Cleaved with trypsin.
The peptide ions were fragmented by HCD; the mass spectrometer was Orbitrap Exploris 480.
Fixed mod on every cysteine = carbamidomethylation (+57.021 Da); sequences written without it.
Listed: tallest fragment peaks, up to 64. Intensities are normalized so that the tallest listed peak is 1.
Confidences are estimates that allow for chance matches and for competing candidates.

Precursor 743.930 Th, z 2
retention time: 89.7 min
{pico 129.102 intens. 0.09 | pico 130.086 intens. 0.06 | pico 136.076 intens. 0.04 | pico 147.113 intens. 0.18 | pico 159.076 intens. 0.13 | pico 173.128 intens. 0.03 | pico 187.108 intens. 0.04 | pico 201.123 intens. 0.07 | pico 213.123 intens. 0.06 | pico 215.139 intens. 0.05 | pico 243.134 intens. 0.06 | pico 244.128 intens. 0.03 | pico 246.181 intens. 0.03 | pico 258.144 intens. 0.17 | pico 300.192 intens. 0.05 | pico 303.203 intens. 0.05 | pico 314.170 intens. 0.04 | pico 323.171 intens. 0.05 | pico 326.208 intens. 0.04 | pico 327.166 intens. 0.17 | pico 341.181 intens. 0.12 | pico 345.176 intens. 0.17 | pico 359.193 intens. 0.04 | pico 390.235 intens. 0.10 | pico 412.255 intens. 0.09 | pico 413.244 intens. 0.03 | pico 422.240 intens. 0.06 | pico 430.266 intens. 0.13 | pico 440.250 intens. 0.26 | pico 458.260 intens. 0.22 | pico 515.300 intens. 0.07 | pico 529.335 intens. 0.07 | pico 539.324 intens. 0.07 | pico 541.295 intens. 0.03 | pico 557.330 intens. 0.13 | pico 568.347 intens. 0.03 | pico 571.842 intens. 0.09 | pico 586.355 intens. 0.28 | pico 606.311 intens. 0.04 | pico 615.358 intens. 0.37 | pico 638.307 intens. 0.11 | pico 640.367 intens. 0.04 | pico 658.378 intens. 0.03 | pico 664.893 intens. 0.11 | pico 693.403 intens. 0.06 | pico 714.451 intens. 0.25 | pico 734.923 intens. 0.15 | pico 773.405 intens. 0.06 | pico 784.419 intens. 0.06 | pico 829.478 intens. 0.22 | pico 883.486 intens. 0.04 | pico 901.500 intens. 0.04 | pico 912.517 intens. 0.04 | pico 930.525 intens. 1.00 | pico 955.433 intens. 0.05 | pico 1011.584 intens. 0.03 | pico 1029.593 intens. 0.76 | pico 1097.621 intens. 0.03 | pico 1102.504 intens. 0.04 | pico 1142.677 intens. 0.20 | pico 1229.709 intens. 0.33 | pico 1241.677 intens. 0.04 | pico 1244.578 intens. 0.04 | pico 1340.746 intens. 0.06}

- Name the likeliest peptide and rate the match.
  TGVSLVTDKPVSGVK
How sure: 0.99

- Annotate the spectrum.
  129.102  y1-H2O
130.086  y1-NH3
147.113  y1
159.076  b2
173.128  internal SL-CO
187.108  internal VS
201.123  internal SL
244.128  internal DK
246.181  y2
258.144  b3
300.192  internal VSL
303.203  y3
327.166  b4-H2O
341.181  internal DKP
345.176  b4
390.235  y4
412.255  internal KPVS
430.266  a5
440.250  b5-H2O
458.260  b5
515.300  y10++
529.335  a6
539.324  b6-H2O
557.330  b6
568.347  y6-H2O
571.842  y11++
586.355  y6
615.358  y12++
640.367  b7-H2O
658.378  b7
664.893  y13++
693.403  y14++
714.451  y7
734.923  parent-H2O++
773.405  b8
829.478  y8
883.486  b9-H2O
901.500  b9
912.517  y9-H2O
930.525  y9
1011.584  y10-H2O
1029.593  y10
1097.621  b11
1142.677  y11
1229.709  y12
1241.677  b13
1340.746  b14

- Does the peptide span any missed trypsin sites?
  No missed cleavages.

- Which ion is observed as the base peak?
  m/z 930.525 represents y9, namely the last 9 residues (TDKPVSGVK), charge 1+.

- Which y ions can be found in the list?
  y1, y2, y3, y4, y6, y7, y8, y9, y10, y11, y12, y13 and y14.